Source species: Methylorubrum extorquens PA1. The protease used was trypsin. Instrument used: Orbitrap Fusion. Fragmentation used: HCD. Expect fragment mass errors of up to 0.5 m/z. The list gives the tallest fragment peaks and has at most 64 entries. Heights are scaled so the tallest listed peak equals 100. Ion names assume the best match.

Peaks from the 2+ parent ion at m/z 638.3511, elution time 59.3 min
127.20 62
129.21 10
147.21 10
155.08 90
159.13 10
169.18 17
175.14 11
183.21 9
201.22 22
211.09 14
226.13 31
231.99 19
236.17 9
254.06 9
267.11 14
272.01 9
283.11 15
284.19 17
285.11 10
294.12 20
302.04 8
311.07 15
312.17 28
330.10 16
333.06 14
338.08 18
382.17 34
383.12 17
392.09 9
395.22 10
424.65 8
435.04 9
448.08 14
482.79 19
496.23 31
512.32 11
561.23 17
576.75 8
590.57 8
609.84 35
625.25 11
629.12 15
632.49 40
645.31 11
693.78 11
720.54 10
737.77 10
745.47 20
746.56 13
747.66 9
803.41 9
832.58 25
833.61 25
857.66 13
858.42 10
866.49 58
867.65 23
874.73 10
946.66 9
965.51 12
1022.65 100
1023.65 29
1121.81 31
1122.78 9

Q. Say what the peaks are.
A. 1022.65 (y9), 155.08 (b2), 127.20 (a2), 866.49 (y7), 609.84 (y11(2+)), 382.17 (a5), 1121.81 (y10), 226.13 (a3), 496.23 (y4), 1023.65 (y9+i), 867.65 (y7+i), 294.12 (y2), 311.07 (b4), 283.11 (a4), 965.51 (y8), 147.21 (y1), 395.22 (y3), 129.21 (y1-18), 1122.78 (y10+i), 254.06 (b3), 236.17 (b3-18)

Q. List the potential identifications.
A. GPVGVEQLTTFK
Reliability: high

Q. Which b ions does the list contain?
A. b2, b3 and b4.